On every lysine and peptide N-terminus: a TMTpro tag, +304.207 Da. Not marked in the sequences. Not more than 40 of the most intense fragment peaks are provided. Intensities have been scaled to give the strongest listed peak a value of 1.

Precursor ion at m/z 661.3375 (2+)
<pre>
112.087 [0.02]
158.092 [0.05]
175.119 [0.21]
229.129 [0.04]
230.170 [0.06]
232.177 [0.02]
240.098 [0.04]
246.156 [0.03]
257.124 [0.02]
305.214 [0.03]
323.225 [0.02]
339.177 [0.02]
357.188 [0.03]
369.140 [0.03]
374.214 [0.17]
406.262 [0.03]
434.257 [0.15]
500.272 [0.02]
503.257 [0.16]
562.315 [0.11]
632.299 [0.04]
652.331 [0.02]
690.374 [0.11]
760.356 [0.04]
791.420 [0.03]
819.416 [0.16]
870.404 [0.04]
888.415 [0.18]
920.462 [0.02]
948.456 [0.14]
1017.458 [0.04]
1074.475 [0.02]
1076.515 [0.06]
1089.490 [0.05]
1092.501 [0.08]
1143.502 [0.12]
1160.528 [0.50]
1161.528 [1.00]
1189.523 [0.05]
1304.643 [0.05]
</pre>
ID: EQQEEQAR 99%
PTMs: only the fixed ones
Formula: C47[13C]7H89N15[15N]2O21
Mass error: +0.8 ppm
Cleavages seen: 7 of 7
Neutral mass: 1320.660 Da
Stretches of unproven order: none
Identified fragments: 112.087: Imm-R-17 | 158.092: y1-17 | 175.119: y1 | 229.129: y2-17 | 246.156: y2 | 257.124: internal QQ | 305.214: cleaved tag | 357.188: y3-17 | 374.214: y3 | 406.262: a1 | 434.257: b1 | 503.257: y4 | 562.315: b2 | 632.299: y5 | 652.331: parent-18(2+) | 690.374: b3 | 760.356: y6 | 791.420: a4 | 819.416: b4 | 870.404: y7-18 | 888.415: y7 | 920.462: a5 | 948.456: b5 | 1076.515: b6

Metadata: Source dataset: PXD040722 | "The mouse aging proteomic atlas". Species of origin: Mus musculus. Sample details: strain: C57BL/6J; genotype: wild type; mixed in run: ages 6, 15, 24 and 30 months. Enzyme: trypsin. The mass spectrometer used for acquisition was Orbitrap Fusion Lumos.